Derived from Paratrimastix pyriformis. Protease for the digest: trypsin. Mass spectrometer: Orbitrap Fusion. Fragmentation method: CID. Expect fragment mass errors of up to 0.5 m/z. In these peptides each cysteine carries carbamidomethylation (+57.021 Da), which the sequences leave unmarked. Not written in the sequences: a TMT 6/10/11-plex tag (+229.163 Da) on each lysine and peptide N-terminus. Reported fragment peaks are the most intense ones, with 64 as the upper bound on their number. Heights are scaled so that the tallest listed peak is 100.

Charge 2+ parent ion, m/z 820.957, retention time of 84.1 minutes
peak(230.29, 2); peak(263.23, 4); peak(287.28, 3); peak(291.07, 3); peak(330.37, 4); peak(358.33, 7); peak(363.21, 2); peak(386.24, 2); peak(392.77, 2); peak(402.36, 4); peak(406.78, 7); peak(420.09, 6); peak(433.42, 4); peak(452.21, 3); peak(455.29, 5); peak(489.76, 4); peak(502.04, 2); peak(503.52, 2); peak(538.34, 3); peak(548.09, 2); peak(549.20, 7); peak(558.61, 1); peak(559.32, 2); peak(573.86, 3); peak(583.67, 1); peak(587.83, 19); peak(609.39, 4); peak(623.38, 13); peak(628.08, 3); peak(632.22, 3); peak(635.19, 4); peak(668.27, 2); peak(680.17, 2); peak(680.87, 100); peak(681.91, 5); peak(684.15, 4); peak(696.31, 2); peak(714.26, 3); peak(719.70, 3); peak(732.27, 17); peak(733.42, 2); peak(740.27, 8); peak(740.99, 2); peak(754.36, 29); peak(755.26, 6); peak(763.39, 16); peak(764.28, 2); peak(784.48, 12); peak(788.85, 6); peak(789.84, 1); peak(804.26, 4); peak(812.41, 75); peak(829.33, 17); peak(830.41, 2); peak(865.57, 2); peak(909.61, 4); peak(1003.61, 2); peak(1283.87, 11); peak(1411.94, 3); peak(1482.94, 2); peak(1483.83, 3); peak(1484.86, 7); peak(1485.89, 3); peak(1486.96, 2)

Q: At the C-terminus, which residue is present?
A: Aspartate (D).

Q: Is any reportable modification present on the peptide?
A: No, none to report.

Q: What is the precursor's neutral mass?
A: It is 1639.899 Da, since (m/z − 1.00728) × 2 gives that value.

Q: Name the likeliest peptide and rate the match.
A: GAPKPPPAADFD
How sure: secure
Other contenders: none in contention

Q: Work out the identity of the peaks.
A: 635.19 (y6), 732.27 (y7), 829.33 (y8), 1283.87 (y10), 287.28 (b1), 358.33 (b2), 455.29 (b3), 909.61 (b5), 587.83 (b8^2), 623.38 (b9^2), 680.87 (b10^2), 754.36 (b11^2), 714.26 (y7-H2O), 784.48 (a4), 733.42 (y7 isotope), 830.41 (y8 isotope)

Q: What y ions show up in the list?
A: y6, y7, y8 and y10.

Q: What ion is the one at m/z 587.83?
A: For m/z 587.83, the assignment is b8^2: the first 8 residues (GAPKPPPA), charge 2+.

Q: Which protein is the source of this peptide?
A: Mitochondrial import receptor subunit TOM34 (PAPYR_3291, A0ABQ8UN85), residues 404 to 415.